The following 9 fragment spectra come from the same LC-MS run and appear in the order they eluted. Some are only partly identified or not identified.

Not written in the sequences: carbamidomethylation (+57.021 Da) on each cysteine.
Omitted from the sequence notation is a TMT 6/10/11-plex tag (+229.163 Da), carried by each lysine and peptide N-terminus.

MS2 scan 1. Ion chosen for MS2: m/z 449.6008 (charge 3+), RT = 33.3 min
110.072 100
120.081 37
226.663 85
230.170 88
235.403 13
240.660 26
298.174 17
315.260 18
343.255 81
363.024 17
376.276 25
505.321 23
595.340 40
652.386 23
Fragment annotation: 376.276 is y1 +K | 505.321 is y2 +E | 652.386 is y3 +F | 343.255 is b1 +L | 240.660 is b2++ +H | 595.340 is b3 +D | 298.174 is b3++ | 315.260 is a1 | 110.072 is H immonium | 120.081 is F immonium | 230.170 is intact tag
Top hit: LHDVFEK via the M+1 peak [0.99]
PTMs: only the fixed ones
Formula: C57[13C]8H102N12[15N]2O16
Bonds covered: 6 of 6
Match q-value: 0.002
Taxon: Danio rerio

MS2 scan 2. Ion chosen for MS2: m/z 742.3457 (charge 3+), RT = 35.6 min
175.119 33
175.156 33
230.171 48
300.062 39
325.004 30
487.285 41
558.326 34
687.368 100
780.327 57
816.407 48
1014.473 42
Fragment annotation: 175.119 is y1 +R | 780.327 is y7 | 487.285 is b2 +WA | 558.326 is b3 +A | 687.368 is b4 +E | 816.407 is b5 +E | 1014.473 is b7-H2O | 230.171 is intact tag
Top hit: WAAEEESIQTASGACTER [0.65]; WAAEEESLQTASGACTER [0.25]
These differ only by I and L, which have the same mass.

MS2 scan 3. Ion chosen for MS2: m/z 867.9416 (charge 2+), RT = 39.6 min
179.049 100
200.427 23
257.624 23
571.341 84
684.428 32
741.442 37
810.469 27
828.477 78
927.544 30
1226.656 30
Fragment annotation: 179.049 is y1 +C | 571.341 is b3 +VNQ | 684.428 is b4 +I | 741.442 is b5 +G | 828.477 is b6 +S | 927.544 is b7 +V | 810.469 is b6-H2O | 1226.656 is b10-H2O
Top hit: VNQIGSVTESIQAC [0.45]; VNQIGSVTESLQAC [0.45]
These differ only by I and L, which have the same mass.

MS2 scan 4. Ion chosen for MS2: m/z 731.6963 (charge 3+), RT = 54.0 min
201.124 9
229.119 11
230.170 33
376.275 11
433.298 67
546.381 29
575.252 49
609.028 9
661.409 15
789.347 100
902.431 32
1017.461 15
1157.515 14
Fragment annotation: 376.275 is y1 +K | 433.298 is y2 +G | 546.381 is y3 +L | 661.409 is y4 +D | 575.252 is b3 +DDD | 789.347 is b5 +VD | 902.431 is b6 +I | 1017.461 is b7 +D | 1157.515 is b9-H2O | 201.124 is int TV | 229.119 is int DI | 230.170 is intact tag
Top hit: DDDVDIDGTVEEDLGK [0.99]
PTMs: only the fixed ones
Formula: C86[13C]8H151N19[15N]2O38
Bonds covered: 8 of 15
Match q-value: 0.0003
Taxon: Danio rerio

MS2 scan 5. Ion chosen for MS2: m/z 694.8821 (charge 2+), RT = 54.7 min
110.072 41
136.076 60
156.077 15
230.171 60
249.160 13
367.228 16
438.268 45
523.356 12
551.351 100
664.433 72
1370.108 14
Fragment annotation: 367.228 is b1 +H | 438.268 is b2 +A | 551.351 is b3 +L | 664.433 is b4 +I | 523.356 is a3 | 110.072 is H immonium | 136.076 is Y immonium | 230.171 is intact tag
Top hit: HALIIYDDLS [0.65]

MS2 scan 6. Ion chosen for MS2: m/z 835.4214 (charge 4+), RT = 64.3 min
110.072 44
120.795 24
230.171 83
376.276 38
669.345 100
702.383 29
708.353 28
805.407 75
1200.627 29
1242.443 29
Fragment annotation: 376.276 is y1 +K | 708.353 is y4 +GCD | 805.407 is y5 +P | 702.383 is b4 | 1200.627 is b9 | 669.345 is b10++ +H | 110.072 is H immonium | 230.171 is intact tag
Top hit: CVVNIDGVNHVLQEGASLPTSNPGCDK [0.60]

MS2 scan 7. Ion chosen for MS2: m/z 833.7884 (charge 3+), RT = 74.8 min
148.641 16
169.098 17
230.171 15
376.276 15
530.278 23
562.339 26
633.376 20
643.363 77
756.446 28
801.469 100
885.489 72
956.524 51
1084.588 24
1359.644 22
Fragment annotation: 376.276 is y1 +K | 562.339 is y3 +GE | 633.376 is y4 +A | 801.469 is y6 +PA | 530.278 is b3 +EGN | 643.363 is b4 +I | 756.446 is b5 +L | 885.489 is b6 +E | 956.524 is b7 +A | 1084.588 is b8 +Q | 1359.644 is b10 +CD | 169.098 is int PA | 230.171 is intact tag
Top hit: EGNILEAQCDILIPAAGEK [0.99]
PTMs: only the fixed ones
Formula: C103[13C]8H185N25[15N]2O35S
Bonds covered: 11 of 18
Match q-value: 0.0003
Taxon: Danio rerio

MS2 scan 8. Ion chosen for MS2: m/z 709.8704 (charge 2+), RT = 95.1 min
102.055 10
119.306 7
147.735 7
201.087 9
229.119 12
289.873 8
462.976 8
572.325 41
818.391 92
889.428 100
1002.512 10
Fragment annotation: 572.325 is b3 +NLD | 818.391 is b5 +MD | 889.428 is b6 +A | 1002.512 is b7 +I | 229.119 is y2-H2O | 201.087 is int AE | 102.055 is E immonium
Top hit: NLDMDAIVAEV [0.90]
PTMs: only the fixed ones
Formula: C58[13C]4H104N13[15N]O21S
Bonds covered: 4 of 10
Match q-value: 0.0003

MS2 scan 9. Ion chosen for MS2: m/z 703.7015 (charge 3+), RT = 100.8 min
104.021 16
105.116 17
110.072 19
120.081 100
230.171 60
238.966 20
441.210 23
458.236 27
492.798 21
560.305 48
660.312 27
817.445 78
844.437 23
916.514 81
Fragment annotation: 458.236 is y4 | 660.312 is y6 +MA | 844.437 is y8 +AI | 560.305 is b4 | 817.445 is b7 +LSG | 916.514 is b8 +V | 441.210 is y4-NH3 | 120.081 is F immonium | 230.171 is intact tag
Top hit: AAGMLSGVFTTAIMAPGER [0.90]
PTMs: only the fixed ones
Formula: C89[13C]4H154N23[15N]O27S2
Bonds covered: 6 of 18
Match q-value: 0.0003
Taxon: Danio rerio

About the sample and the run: Sample origin: Danio rerio. Sample conditions: material: liver; time: 21 days exposure. Proteolysis was carried out with trypsin. Mass spectrometer: Q Exactive.